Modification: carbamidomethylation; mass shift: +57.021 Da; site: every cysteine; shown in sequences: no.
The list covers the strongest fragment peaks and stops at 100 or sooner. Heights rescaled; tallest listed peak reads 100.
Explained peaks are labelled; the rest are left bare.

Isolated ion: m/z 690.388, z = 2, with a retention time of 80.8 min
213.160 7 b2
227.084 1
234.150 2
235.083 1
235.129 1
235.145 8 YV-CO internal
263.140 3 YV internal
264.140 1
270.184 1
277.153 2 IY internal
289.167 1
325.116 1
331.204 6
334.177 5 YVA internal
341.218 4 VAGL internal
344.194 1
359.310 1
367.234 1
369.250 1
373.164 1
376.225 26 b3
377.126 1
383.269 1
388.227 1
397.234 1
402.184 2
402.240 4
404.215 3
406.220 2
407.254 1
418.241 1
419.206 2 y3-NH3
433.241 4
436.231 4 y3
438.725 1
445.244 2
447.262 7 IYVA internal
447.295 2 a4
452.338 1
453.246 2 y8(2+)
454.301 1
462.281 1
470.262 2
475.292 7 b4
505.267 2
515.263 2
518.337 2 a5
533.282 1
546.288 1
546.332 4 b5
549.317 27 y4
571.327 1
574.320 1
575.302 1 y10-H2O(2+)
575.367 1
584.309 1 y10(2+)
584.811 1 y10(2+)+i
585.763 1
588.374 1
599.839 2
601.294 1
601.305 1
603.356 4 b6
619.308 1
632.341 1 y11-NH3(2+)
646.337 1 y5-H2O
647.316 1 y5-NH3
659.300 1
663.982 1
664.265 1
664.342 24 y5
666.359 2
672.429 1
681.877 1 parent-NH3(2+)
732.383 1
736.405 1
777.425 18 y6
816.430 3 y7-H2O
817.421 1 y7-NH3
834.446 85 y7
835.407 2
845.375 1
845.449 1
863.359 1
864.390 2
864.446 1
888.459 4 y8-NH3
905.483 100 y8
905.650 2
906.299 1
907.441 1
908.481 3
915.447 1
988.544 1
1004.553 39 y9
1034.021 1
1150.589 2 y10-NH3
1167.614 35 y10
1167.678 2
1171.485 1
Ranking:
1. VIYVAGLDLFNR (99%)
Modified residues: none; Theoretical neutral mass: 1378.7609 Da; Share of listed intensity explained: 81%; Bond coverage: 8 of 11; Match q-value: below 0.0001; Residues whose order the peaks leave open: V1-I2, F10-R12

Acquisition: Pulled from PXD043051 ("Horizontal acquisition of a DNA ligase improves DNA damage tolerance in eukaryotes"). Taxon: Adineta vaga. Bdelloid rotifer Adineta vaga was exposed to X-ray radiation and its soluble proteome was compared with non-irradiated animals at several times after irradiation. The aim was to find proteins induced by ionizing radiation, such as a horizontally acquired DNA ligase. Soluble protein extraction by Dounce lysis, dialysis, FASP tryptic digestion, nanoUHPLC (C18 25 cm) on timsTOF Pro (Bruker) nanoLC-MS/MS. The sample: material: whole animal soluble protein extract. Cleaved with trypsin. Acquisition instrument: timsTOF Pro.